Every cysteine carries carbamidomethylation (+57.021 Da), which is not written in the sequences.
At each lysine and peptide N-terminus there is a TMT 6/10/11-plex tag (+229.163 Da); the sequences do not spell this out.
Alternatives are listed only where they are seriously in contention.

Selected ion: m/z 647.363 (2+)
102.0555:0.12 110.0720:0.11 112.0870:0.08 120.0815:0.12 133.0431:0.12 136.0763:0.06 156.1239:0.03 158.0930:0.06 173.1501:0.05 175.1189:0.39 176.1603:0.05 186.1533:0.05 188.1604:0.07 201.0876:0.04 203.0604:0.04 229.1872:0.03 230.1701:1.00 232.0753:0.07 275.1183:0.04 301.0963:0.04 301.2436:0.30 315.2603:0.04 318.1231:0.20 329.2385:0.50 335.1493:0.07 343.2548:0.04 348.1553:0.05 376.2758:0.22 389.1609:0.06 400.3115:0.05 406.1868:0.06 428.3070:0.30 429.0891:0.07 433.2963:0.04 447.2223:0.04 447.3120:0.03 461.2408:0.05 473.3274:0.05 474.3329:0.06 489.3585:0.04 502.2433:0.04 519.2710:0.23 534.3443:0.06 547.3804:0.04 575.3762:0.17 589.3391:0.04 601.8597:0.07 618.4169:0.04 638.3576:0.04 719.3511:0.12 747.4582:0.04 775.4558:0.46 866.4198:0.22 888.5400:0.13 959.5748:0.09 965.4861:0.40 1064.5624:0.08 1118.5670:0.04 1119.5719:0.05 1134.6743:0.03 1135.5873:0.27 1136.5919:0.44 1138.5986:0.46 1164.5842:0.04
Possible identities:
  VVFAELACR 99%
Modifications: only the fixed ones | Monoisotopic mass: 1292.7114 Da | Observed mass: 1292.711 Da | Order not fixed by the main ion series: A4-E5
Matched peaks: 175.1189: y1; 335.1493: y2; 406.1868: y3; 519.2710: y4; 719.3511: y6; 866.4198: y7; 965.4861: y8; 329.2385: b1; 428.3070: b2; 575.3762: b3; 775.4558: b5; 888.5400: b6; 959.5748: b7; 158.0930: y1-NH3; 318.1231: y2-NH3; 389.1609: y3-NH3; 502.2433: y4-NH3; 301.2436: a1; 400.3115: a2; 547.3804: a3; 747.4582: a5; 638.3576: parent-H2O++; 201.0876: internal AE; 232.0753: internal AC; 348.1553: internal FAE; 447.2223: internal VFAE; 461.2408: internal FAEL; 102.0555: E immonium; 112.0870: R-NH3 immonium; 120.0815: F immonium; 133.0431: C(cam) immonium; 230.1701: tag ion

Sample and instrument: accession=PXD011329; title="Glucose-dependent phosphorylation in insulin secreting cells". Material from Rattus norvegicus was analysed. The sample was digested using trypsin. Mass spectrometer: LTQ Orbitrap Elite.